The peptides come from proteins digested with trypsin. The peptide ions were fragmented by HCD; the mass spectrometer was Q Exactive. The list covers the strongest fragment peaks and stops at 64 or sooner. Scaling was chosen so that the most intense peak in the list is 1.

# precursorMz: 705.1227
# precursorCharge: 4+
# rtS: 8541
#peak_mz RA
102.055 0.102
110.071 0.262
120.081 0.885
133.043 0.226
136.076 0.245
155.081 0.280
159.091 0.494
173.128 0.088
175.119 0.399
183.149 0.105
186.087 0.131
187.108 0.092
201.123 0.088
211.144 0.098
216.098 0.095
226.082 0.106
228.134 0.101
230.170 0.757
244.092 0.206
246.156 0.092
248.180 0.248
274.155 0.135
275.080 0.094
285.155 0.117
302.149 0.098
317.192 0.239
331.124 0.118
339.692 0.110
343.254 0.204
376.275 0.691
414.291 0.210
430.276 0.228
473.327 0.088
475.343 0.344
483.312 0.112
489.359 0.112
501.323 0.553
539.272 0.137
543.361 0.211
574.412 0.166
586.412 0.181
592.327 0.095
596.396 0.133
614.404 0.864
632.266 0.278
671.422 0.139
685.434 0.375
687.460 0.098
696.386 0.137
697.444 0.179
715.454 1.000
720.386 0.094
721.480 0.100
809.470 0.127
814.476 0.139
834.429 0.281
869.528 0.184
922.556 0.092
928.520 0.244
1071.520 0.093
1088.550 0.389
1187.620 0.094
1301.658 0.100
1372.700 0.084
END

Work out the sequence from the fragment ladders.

Charge 4+ and m/z 705.1227 put the neutral mass of the precursor at 2816.462 Da.

y series, C-terminal residue first, counted from water plus a proton (19.018):
y1 175.119: +156.101 = R
y2 246.156: +71.037 = A
y3 317.192: +71.036 = A
y4 430.276: +113.084 = L/I
y5 543.361: +113.085 = L/I
y7 685.434: +142.073 = a gap consistent with A + A
y8 814.476: +129.042 = E
y9 928.520: +114.044 = N
y10 1088.550: +160.030 = C(+57.02)
y11 1187.620: +99.070 = V
y12 1301.658: +114.038 = N
y13 1372.700: +71.042 = A
What remains between the final y ion and the whole peptide (MH+)? 1444.77 = unidentified residues

b series, reading in from the N-terminus, initial value a proton (1.007):
b1 343.254: +342.247 = L/I with the terminal +229.16
b2 414.291: +71.037 = A
b3 501.323: +87.032 = S
b4 614.404: +113.081 = L/I
b5 715.454: +101.050 = T
b7 869.528: +154.074 = a gap that fits G + P (order open)

Joining the ladders at b 869.528 and y 1372.700: 576.25 = unidentified residues

Together the steps give (tmt)-LASLT[154.074 Da][576.25 Da]ANVC(cam)NE[142.073 Da]LLAAR, with each open stretch written as its mass. I and L are not distinguished.

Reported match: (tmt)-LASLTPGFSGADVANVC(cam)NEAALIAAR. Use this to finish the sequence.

154.074 Da is PG, whose residues add up to 154.074.
576.25 Da is FSGADV, whose residues add up to 576.254.
142.073 Da is AA, whose residues add up to 142.074.
Whole peptide: calculated 2816.469 Da, measured 2816.462.

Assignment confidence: 99%
Assigned peaks:
175.12: y1+
246.16: y2+
317.19: y3+
430.28: y4+
543.36: y5+
685.43: y7+
814.48: y8+
928.52: y9+
1088.55: y10+
1187.62: y11+
1301.66: y12+
1372.70: y13+
343.25: b1+
414.29: b2+
501.32: b3+
614.40: b4+
715.45: b5+
869.53: b7+
1071.52: y10-NH3+
483.31: b3-H2O+
596.40: b4-H2O+
697.44: b5-H2O+
473.33: a3+
586.41: a4+
687.46: a5+
155.08: internal PG
173.13: internal SL-CO
186.09: internal AN
201.12: internal SL
216.10: internal SGA
226.08: internal NE-H2O
244.09: internal NE
275.08: internal C(cam)N
285.16: internal VAN
302.15: internal PGF
331.12: internal SGAD
102.06: E immonium
120.08: F immonium
133.04: C(cam) immonium
230.17: whole tag